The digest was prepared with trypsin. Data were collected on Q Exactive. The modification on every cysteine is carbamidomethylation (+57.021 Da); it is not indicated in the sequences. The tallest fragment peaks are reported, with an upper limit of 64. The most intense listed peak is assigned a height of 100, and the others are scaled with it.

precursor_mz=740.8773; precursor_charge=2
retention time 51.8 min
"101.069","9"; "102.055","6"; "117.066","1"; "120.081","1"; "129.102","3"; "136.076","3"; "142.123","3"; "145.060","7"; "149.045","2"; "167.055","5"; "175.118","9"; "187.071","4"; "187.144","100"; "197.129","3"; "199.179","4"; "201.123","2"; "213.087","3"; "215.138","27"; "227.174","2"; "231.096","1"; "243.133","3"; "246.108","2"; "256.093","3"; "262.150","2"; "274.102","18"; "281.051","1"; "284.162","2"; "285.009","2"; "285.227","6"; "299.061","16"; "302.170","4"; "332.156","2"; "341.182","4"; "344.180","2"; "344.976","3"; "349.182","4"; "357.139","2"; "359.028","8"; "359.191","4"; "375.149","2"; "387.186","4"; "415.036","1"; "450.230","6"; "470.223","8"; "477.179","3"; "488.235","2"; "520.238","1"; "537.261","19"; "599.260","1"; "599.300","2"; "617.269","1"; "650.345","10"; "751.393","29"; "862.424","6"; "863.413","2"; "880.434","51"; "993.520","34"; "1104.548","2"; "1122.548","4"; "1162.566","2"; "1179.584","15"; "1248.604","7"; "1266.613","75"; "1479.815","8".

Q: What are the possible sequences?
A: TLSGEIETLSTSSR
Confidence: 0.99
Alternatives: n/a

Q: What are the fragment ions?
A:
* 175.118 = y1
* 262.150 = y2
* 349.182 = y3
* 450.230 = y4
* 537.261 = y5
* 650.345 = y6
* 751.393 = y7
* 880.434 = y8
* 993.520 = y9
* 1179.584 = y11
* 1266.613 = y12
* 215.138 = b2
* 302.170 = b3
* 359.191 = b4
* 488.235 = b5
* 332.156 = y3-NH3
* 520.238 = y5-NH3
* 862.424 = y8-H2O
* 863.413 = y8-NH3
* 1104.548 = y10-H2O
* 1162.566 = y11-NH3
* 1248.604 = y12-H2O
* 197.129 = b2-H2O
* 284.162 = b3-H2O
* 341.182 = b4-H2O
* 470.223 = b5-H2O
* 187.144 = a2
* 117.066 = int SG-CO
* 145.060 = int SG
* 187.071 = int GE
* 201.123 = int LS
* 213.087 = int ET-H2O
* 231.096 = int ET
* 243.133 = int EI
* 256.093 = int SGE-H2O
* 274.102 = int SGE
* 344.180 = int IET
* 387.186 = int LSGE
* 102.055 = immonium E

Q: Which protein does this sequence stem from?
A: Methyl-accepting chemotaxis protein (HMPREF9195_01424, A0AA87NLM5, Treponema medium), residues 564 to 577.